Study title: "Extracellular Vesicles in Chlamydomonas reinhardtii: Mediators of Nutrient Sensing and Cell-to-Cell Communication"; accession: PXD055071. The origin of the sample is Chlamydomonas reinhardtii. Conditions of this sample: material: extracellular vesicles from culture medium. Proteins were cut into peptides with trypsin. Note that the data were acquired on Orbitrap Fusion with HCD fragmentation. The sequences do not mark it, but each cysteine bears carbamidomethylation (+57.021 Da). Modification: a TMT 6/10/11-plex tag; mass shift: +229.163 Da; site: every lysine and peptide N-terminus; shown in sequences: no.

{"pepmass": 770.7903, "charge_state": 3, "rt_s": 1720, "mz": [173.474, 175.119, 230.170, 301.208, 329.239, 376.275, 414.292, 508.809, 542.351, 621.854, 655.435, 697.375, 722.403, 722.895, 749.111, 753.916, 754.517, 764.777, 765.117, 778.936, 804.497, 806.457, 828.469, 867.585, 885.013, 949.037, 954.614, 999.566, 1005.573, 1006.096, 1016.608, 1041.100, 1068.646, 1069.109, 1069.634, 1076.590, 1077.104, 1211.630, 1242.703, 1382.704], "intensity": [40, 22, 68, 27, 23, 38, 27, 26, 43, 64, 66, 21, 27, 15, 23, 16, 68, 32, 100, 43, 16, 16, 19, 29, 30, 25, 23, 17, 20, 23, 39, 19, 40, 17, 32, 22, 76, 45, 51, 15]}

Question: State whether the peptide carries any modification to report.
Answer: The answer is no.

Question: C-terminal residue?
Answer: Arginine (R)

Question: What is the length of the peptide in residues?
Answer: It contains 18 residues.

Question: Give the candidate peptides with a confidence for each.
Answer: ALQLVLSNPEGGAELGKR
Reliability: high, 99%

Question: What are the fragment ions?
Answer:
  175.119 y1
  230.170 whole tag
  301.208 b1
  414.292 b2
  508.809 y8^2
  542.351 b3
  621.854 y10^2
  655.435 b4
  765.117 precursor-NH3^3
  778.936 y13^2
  828.469 y14^2
  867.585 b6
  885.013 y15^2
  949.037 y16^2
  954.614 b7
  1005.573 y17^2
  1016.608 y8
  1242.703 y10

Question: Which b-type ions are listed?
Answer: b1, b2, b3, b4, b6 and b7.

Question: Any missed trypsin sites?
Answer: 1, C-terminal to K17.

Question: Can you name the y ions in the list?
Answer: y1, y8, y10, y13, y14, y15, y16 and y17.